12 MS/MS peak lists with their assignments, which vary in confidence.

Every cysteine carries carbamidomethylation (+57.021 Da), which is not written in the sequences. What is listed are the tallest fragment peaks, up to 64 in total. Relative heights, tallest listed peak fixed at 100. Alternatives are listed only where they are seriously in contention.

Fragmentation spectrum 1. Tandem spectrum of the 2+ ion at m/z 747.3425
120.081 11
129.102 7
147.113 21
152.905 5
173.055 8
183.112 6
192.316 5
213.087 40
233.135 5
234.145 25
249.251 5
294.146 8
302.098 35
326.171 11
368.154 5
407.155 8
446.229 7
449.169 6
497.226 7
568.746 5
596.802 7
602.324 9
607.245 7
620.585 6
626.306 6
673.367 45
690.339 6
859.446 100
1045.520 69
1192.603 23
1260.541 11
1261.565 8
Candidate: N[+0.9840]GEFWWARPDSK (confidence 0.95)
Monoisotopic mass: 1492.6735 Da
Intensity explained: 80%
Observed mass: 1492.670 Da
Assignments: 120.081 F immonium | 129.102 y1-H2O | 147.113 y1 | 173.055 b2 | 213.087 PD internal | 234.145 y2 | 302.098 b3 | 446.229 y4 | 449.169 b4 | 596.802 y9^2+ | 602.324 y5 | 673.367 y6 | 859.446 y7 | 1045.520 y8 | 1192.603 y9 | 1260.541 b10

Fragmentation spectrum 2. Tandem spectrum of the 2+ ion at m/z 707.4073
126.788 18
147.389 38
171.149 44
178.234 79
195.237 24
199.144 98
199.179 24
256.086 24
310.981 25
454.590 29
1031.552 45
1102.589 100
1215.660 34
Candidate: VVLAGN[+0.9840]SLGGVGNKK (confidence 0.30) / VVLAGNSLGGVGN[+0.9840]KK (confidence 0.20)
Positional isomers that this scan does not fully resolve.
Observed mass: 1412.800 Da
Assignments under the best match: 171.149 a2 | 199.144 b2 | 1031.552 y11 | 1102.589 y12 | 1215.660 y13

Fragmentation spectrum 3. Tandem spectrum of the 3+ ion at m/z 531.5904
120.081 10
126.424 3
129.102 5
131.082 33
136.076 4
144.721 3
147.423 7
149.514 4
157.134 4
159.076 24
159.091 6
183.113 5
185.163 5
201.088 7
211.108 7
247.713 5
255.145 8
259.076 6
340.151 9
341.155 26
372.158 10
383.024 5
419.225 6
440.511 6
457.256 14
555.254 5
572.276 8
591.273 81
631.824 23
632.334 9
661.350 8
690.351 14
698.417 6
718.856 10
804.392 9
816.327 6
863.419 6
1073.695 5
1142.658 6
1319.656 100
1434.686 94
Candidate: SADGPRPPGWN[+0.9840]GQPR (confidence 0.85)
Monoisotopic mass: 1591.7492 Da
Intensity explained: 52%
Observed mass: 1591.749 Da
Assignments: 131.082 a2 | 159.076 b2 | 159.091 W immonium | 255.145 y2-NH3 | 457.256 y4 | 555.254 y5-NH3 | 572.276 y5 | 631.824 y11^2+ | 1319.656 y12 | 1434.686 y13

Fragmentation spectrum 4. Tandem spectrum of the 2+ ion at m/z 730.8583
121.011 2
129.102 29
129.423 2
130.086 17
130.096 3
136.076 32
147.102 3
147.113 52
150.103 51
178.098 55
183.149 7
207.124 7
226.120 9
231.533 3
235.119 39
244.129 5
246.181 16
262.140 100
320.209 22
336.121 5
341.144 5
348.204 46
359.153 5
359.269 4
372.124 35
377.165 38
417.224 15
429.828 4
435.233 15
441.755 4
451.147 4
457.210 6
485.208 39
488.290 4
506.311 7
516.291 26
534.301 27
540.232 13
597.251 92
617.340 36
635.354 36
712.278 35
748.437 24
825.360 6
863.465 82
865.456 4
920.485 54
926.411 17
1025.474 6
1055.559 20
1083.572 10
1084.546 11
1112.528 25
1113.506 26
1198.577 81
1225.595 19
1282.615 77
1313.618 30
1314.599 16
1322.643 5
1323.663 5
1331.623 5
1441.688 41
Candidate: YGISITIDGYDDK as its M+1 isotope (confidence 0.90)
Monoisotopic mass: 1458.6878 Da
Intensity explained: 51%
From protein: Insulin-degrading enzyme (LOC118278737, A0A9R0E5S9)
Observed mass: 1459.702 Da (M+1 peak)
Assignments: 129.102 y1-H2O | 130.086 y1-NH3 | 136.076 Y immonium | 147.113 y1 | 244.129 y2-H2O | 262.140 y2 | 336.121 DGY internal | 359.153 y3-H2O | 377.165 y3 | 451.147 DGYD internal | 516.291 b5-H2O | 534.301 b5 | 540.232 y4 | 597.251 y5 | 617.340 b6-H2O | 712.278 y6 | 748.437 b7 | 825.360 y7 | 863.465 b8 | 920.485 b9 | 926.411 y8 | 1198.577 b11

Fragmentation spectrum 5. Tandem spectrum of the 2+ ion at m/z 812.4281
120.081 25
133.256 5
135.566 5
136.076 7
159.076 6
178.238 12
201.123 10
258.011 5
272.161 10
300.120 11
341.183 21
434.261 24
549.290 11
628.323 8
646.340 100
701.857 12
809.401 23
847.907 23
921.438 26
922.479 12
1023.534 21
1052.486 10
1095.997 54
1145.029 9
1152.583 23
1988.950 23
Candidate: SAISLETLYPN[+0.9840]SSLK (confidence 0.99)
Monoisotopic mass: 1622.8403 Da
Intensity explained: 58%
From protein: Large ribosomal subunit protein mL62 (LOC113492242, A0A7E5VAW8)
Observed mass: 1622.842 Da
Assignments: 136.076 Y immonium | 159.076 b2 | 201.123 IS internal | 272.161 b3 | 300.120 PN[+0.9840]S internal | 341.183 b4-H2O | 434.261 y4 | 549.290 y5 | 628.323 y6-H2O | 646.340 y6 | 809.401 y7 | 922.479 y8 | 1023.534 y9 | 1152.583 y10

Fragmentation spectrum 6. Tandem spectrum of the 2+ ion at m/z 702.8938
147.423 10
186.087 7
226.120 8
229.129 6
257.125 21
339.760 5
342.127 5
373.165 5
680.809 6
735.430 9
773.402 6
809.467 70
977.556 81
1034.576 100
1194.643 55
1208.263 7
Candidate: AGGALGPAPALQGPAR as its M+1 isotope (confidence 0.90)
Monoisotopic mass: 1402.7681 Da
Intensity explained: 73%
From protein: Double-strand-break repair protein rad21 homolog isoform X1 (LOC113505782, A0A7E5WU87)
Observed mass: 1403.773 Da (M+1 peak)
Assignments: 186.087 b3 | 226.120 GPA internal | 229.129 y2-NH3 | 257.125 b4 | 809.467 y8 | 977.556 y10 | 1034.576 y11

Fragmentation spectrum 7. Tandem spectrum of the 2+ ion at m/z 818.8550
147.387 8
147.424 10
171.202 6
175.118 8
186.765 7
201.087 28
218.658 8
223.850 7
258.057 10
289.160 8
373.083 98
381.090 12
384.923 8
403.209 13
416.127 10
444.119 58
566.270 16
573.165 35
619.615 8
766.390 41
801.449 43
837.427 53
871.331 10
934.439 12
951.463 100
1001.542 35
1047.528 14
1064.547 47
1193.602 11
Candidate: CN[-17.0265]DAELNASLYNNR (confidence 0.70)
Observed mass: 1635.695 Da
Assignments: 175.118 y1 | 201.087 AE internal | 258.057 b2 | 289.160 y2 | 373.083 b3 | 403.209 y3 | 416.127 a4 | 444.119 b4 | 566.270 y4 | 573.165 b5 | 766.390 y6 | 837.427 y7 | 871.331 b8 | 934.439 y8-NH3 | 951.463 y8 | 1047.528 y9-NH3 | 1064.547 y9 | 1193.602 y10

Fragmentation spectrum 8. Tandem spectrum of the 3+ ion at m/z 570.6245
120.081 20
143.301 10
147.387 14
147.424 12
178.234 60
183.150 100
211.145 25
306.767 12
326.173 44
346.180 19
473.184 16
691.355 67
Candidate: unknown
Observed mass: 1708.852 Da

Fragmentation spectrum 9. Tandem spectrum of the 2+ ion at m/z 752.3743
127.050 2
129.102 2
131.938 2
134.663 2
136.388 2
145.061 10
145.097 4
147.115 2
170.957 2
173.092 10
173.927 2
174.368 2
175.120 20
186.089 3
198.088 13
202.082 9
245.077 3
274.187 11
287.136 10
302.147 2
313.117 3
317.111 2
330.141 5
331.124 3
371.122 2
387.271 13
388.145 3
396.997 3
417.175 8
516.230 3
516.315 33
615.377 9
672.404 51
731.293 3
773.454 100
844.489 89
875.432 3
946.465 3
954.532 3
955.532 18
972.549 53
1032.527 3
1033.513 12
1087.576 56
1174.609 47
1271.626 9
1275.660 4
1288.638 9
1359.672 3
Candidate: [+43.0058]-TANSDQATGVEIVR (confidence 0.90)
Monoisotopic mass: 1502.7325 Da
Intensity explained: 90%
Observed mass: 1502.734 Da
Assignments: 145.061 b1 | 145.097 AT-CO internal | 173.092 AT internal | 175.120 y1 | 186.089 AN internal | 198.088 b2-H2O | 202.082 NS internal | 274.187 y2 | 302.147 a3 | 313.117 b3-NH3 | 317.111 NSD internal | 330.141 b3 | 331.124 SDQ internal | 387.271 y3 | 388.145 ANSD internal | 417.175 b4 | 516.315 y4 | 615.377 y5 | 672.404 y6 | 731.293 b7 | 773.454 y7 | 844.489 y8 | 954.532 y9-H2O | 955.532 y9-NH3 | 972.549 y9 | 1087.576 y10 | 1174.609 y11 | 1271.626 y12-NH3 | 1288.638 y12 | 1359.672 y13

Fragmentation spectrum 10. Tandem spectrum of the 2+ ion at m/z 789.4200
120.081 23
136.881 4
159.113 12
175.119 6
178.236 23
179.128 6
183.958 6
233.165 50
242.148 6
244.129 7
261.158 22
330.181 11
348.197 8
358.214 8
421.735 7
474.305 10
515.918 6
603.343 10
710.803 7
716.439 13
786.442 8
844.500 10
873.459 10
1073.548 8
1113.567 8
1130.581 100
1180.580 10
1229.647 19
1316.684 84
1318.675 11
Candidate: FISVGNDQLESVIR as its M+1 isotope (confidence 0.99)
Monoisotopic mass: 1575.8257 Da
Intensity explained: 77%
From protein: Nucleoporin NUP188 homolog (LOC113496510, A0A7E5VTB5)
Observed mass: 1576.825 Da (M+1 peak)
Assignments: 120.081 F immonium | 175.119 y1 | 233.165 a2 | 242.148 QL internal | 244.129 SVG internal | 261.158 b2 | 330.181 b3-H2O | 348.197 b3 | 474.305 y4 | 603.343 y5 | 716.439 y6 | 844.500 y7 | 1073.548 y9 | 1113.567 y10-NH3 | 1130.581 y10 | 1229.647 y11 | 1316.684 y12

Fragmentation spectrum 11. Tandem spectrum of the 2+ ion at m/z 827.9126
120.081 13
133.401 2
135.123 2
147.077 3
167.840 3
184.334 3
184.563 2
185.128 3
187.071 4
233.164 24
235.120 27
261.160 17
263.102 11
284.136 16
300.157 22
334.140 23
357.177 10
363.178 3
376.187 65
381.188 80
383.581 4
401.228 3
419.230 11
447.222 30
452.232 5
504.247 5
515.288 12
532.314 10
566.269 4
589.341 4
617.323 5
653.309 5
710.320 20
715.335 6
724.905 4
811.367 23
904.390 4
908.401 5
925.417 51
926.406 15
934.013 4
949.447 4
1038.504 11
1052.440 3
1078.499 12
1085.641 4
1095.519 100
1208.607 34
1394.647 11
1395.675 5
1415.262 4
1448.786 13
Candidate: LFN[+0.9840]ALGINTGSNAPHQ (confidence 0.99)
Monoisotopic mass: 1653.8111 Da
Intensity explained: 85%
From protein: Kinesin light chain (LOC113503845, A0A7E5WLX2)
Observed mass: 1653.811 Da
Assignments: 120.081 F immonium | 147.077 y1 | 185.128 AL internal | 187.071 N[+0.9840]A internal | 233.164 a2 | 235.120 PH internal | 261.160 b2 | 263.102 FN[+0.9840] internal | 284.136 y2 | 300.157 N[+0.9840]AL internal | 334.140 FN[+0.9840]A internal | 357.177 N[+0.9840]ALG internal | 363.178 y3-H2O | 376.187 b3 | 381.188 y3 | 419.230 a4 | 447.222 b4 | 452.232 y4 | 566.269 y5 | 617.323 b6 | 653.309 y6 | 710.320 y7 | 811.367 y8 | 908.401 y9-NH3 | 925.417 y9 | 1038.504 y10 | 1078.499 y11-NH3 | 1095.519 y11 | 1208.607 y12 | 1394.647 y14

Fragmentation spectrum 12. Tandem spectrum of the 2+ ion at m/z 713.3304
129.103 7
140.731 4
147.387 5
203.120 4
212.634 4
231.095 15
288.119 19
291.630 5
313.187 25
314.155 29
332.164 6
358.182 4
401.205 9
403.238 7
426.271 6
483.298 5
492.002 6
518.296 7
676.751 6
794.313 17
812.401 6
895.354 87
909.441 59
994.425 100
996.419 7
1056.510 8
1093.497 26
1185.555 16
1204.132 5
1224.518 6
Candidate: LSMVVTNECESR as its M+1 isotope (confidence 0.90)
Monoisotopic mass: 1423.6436 Da
Intensity explained: 53%
From protein: phosphatidylinositol-3,5-bisphosphate 3-phosphatase (LOC113503028, A0A7E5WIU0)
Observed mass: 1424.646 Da (M+1 peak)
Assignments: 314.155 b3-H2O | 332.164 b3 | 794.313 y6 | 895.354 y7 | 994.425 y8 | 1093.497 y9 | 1224.518 y10

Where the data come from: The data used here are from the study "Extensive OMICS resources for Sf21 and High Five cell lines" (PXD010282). The study covers Spodoptera frugiperda and Trichoplusia ni. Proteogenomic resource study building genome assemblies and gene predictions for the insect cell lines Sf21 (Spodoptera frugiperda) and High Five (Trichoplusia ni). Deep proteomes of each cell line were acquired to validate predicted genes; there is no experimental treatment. The protease here was trypsin. Charge deconvolution was applied to those fragments whose charge was readable.